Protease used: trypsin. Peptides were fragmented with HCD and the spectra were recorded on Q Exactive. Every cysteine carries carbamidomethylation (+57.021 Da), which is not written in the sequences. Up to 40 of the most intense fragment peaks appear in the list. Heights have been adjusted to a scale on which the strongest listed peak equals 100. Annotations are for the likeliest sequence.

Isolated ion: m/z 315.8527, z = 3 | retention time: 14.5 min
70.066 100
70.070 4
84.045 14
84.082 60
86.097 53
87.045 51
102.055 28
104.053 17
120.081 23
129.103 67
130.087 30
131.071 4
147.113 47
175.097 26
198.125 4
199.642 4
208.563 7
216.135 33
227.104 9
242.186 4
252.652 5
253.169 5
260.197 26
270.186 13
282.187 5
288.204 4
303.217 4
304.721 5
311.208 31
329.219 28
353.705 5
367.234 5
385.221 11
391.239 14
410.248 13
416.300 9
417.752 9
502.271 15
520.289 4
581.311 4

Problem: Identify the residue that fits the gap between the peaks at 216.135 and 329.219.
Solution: A gap of 113.084 fits leucine or isoleucine (L/I), residue mass 113.084.

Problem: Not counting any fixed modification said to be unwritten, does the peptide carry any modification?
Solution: No, none to report.

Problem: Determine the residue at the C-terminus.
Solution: K = lysine.

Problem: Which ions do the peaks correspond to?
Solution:
imm. P: 70.066
y1-H2O+: 129.103
imm. K-NH3: 84.082
imm. L/I: 86.097
y1+: 147.113
b2+: 216.135
b3-H2O+: 311.208
y1-NH3+: 130.087
b3+: 329.219
imm. E: 102.055
y2+: 260.197
imm. M: 104.053
y4-H2O+: 502.271
y3+: 391.239
imm. E-H2O: 84.045
int PE: 227.104
y2-H2O+: 242.186
b2-H2O+: 198.125

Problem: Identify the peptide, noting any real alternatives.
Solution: {"SKLPEMLK": "very strong"}